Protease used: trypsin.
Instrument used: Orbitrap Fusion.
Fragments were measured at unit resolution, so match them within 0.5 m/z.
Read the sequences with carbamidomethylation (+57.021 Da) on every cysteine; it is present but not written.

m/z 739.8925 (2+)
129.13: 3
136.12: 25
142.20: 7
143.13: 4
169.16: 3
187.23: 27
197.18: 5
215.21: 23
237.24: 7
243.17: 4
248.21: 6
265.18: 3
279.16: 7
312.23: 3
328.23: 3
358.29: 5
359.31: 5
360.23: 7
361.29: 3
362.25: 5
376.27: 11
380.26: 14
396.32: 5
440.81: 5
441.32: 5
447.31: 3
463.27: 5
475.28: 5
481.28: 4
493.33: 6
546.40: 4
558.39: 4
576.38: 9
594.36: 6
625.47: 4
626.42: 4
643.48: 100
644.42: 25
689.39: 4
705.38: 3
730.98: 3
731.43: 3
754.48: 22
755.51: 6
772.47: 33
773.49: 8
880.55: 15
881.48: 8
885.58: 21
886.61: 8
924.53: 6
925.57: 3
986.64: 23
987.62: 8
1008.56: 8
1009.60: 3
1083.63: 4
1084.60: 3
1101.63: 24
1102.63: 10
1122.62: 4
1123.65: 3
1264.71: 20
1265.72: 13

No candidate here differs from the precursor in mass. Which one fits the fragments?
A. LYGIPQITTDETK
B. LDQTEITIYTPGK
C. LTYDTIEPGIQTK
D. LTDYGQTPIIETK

C fits best.

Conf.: very strong
Marked peaks:
y1-H2O 129.13
immonium Y 136.12
a2 187.23
b2-H2O 197.18
b2 215.21
y2 248.21
y3-H2O 358.29
y3-NH3 359.31
b3-H2O 360.23
y3 376.27
b4-H2O 475.28
b4 493.33
y5 546.40
b5-H2O 576.38
b5 594.36
y6-H2O 625.47
y6 643.48
y6 M+1 644.42
b6-H2O 689.39
parent-H2O++ 730.98
y7-H2O 754.48
y7 772.47
y7 M+1 773.49
y8 885.58
y8 M+1 886.61
y9 986.64
y9 M+1 987.62
y10-H2O 1083.63
y10 1101.63
y10 M+1 1102.63
y11 1264.71
y11 M+1 1265.72